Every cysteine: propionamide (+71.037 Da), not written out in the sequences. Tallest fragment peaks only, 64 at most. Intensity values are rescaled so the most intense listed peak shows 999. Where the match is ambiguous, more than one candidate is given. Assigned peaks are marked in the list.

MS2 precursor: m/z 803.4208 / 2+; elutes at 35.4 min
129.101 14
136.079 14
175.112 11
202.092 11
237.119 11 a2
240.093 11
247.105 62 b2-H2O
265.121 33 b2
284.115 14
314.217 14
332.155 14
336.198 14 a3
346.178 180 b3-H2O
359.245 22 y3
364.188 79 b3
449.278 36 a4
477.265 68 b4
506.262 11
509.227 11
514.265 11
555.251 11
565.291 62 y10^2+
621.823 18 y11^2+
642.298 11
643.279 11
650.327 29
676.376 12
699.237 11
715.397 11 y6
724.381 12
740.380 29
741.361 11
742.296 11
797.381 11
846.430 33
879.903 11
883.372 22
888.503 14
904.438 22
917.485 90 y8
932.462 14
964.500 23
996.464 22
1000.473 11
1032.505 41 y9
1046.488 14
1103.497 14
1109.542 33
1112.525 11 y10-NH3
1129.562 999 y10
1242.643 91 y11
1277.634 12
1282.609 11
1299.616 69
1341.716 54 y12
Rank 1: YTVLPDAMNLELAR
Assignment confidence: high
Modifications: none
Molecular formula: C71H116N18O22S
Theoretical neutral mass: 1604.8232 Da
Mass error: +2.4 ppm
Share of listed intensity explained: 75%
Bonds covered: 7 of 13
Taxon: Dicentrarchus labrax
Neutral mass: 1604.827 Da
Order taken from the database: Y1-T2, A7-M8, N9-E11, L12-R14

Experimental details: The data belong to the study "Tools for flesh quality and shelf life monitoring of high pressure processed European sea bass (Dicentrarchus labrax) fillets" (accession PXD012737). The sample originates from Dicentrarchus labrax. Conditions of this sample: run type: pooled QC. Digestion: trypsin. Acquisition instrument: TripleTOF 5600.